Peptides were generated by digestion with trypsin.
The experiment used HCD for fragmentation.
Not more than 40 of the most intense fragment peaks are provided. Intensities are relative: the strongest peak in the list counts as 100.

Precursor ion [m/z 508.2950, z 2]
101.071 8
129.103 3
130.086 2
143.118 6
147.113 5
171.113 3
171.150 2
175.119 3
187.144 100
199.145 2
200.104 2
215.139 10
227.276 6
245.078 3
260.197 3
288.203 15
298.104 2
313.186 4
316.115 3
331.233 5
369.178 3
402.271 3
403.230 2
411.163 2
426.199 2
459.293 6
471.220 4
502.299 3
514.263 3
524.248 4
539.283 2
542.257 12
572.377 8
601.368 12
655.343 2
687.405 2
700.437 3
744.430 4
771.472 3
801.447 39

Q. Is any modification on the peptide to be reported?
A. None.

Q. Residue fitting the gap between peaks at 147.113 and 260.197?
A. A difference of 113.084 is observed; it matches leucine or isoleucine (L/I), residue mass 113.084.

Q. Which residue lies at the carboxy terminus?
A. K, that is, lysine.

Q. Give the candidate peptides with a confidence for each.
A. TLGGDLGAAIK
ID confidence: confident
Other possibilities: none

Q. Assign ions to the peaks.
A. 187.144 a2, 801.447 y9, 215.139 b2, 572.377 y6, 459.293 y5, 143.118 int LG-CO, 147.113 y1, 331.233 y3, 744.430 y8, 313.186 int LGAA, 129.103 y1-H2O, 260.197 y2, 402.271 y4, 171.113 int LG, 426.199 b5-H2O, 130.086 y1-NH3, 539.283 b6-H2O, 687.405 y7, 200.104 int GAA
Likely interfering peptide: EDAVVVDLR/2 at m/z 508.28, with 175.119 y1, 245.078 b2, 288.203 y2, 316.115 b3, 403.230 y3, 502.299 y4, 601.368 y5, 700.437 y6, 771.472 y7